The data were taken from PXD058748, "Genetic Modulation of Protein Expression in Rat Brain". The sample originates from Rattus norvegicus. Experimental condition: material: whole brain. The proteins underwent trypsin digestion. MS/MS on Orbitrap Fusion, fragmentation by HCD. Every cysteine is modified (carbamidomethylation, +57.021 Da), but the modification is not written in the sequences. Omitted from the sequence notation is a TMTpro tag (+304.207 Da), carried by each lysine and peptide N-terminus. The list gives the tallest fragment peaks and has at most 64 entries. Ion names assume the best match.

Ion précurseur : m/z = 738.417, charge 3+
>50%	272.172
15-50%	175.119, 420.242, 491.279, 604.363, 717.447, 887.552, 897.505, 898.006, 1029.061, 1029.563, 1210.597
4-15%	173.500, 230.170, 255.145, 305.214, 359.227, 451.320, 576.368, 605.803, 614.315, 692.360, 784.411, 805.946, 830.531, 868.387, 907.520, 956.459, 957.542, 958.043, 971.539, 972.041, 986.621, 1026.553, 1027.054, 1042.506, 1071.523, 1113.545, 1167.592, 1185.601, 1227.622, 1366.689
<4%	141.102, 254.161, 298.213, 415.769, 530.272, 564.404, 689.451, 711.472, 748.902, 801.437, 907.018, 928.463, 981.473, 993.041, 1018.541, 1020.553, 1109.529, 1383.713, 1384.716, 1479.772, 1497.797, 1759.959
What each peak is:
- 175.119: y1
- 272.172: y2
- 801.437: y6
- 530.272: y9(2+)
- 1227.622: y11
- 614.315: y11(2+)
- 1383.713: y13
- 692.360: y13(2+)
- 748.902: y14(2+)
- 897.505: y17(2+)
- 420.242: b1
- 491.279: b2
- 604.363: b3
- 717.447: b4
- 830.531: b5
- 887.552: b6
- 986.621: b7
- 907.018: b15(2+)
- 971.539: b16(2+)
- 254.161: y2-H2O
- 255.145: y2-NH3
- 784.411: y6-NH3
- 1042.506: y9-NH3
- 1113.545: y10-NH3
- 1210.597: y11-NH3
- 605.803: y11-NH3(2+)
- 1366.689: y13-NH3
- 1479.772: y14-NH3
- 898.006: b15-H2O(2+)
- 576.368: a3
- 689.451: a4
- 298.213: internal-ALL
- 305.214: whole tag
- 907.520: b15(2+) isotope
- 972.041: b16(2+) isotope
- 1384.716: y13 isotope
Proposed sequence: DALLLGVPAGSNPFREPR (almost certain, 99%)
Modified residues: only the fixed ones
Formula: C93[13C]7H162N26[15N]2O28
Matched intensity: 72%
Cleavages seen: 12 of 17
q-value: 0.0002
Protein match: Guanine nucleotide-binding protein subunit gamma (Gng10, Q3KRE3)
Protein's organism: Rattus norvegicus
Neutral mass: 2212.229 Da
Order taken from the database: P8-A9, G10-N12, P13-R15